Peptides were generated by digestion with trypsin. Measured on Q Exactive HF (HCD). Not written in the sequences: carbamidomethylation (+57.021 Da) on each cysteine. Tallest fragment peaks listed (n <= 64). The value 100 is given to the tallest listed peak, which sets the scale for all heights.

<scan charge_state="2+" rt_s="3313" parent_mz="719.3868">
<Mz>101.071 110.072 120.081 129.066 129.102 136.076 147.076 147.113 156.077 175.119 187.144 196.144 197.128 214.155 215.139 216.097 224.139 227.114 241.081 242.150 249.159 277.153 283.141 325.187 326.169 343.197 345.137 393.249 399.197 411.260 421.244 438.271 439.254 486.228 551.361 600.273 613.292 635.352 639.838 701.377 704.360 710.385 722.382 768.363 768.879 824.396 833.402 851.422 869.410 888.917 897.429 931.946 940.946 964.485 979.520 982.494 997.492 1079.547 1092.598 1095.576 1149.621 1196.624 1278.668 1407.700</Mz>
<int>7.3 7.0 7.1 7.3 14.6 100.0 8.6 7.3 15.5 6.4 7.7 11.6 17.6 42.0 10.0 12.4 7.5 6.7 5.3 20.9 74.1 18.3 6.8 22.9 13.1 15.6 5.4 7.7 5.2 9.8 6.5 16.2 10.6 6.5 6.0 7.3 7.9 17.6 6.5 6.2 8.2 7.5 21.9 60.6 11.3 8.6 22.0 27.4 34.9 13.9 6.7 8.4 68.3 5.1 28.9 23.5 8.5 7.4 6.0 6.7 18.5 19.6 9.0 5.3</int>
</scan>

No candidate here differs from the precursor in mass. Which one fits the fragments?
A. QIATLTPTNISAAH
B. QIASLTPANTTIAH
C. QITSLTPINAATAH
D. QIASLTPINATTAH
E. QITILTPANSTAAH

Answer: E

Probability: 0.99
Fragment assignments: y8 at 768.363, a2 at 214.155, y9 at 869.410, y10 at 982.494, b3-18 at 325.187, b2 at 242.150, y12 at 1196.624, b4-18 at 438.271, b3 at 343.197, y1 at 156.077, b3-17 at 326.169, b4-17 at 439.254, prec-18(2+) at 710.385, b2-18 at 224.139, a1 at 101.071, y6 at 600.273, imm(H) at 110.072, internal PAN at 283.141, y11 at 1095.576, y2 at 227.114, y5 at 486.228, y4 at 399.197, y10-18 at 964.485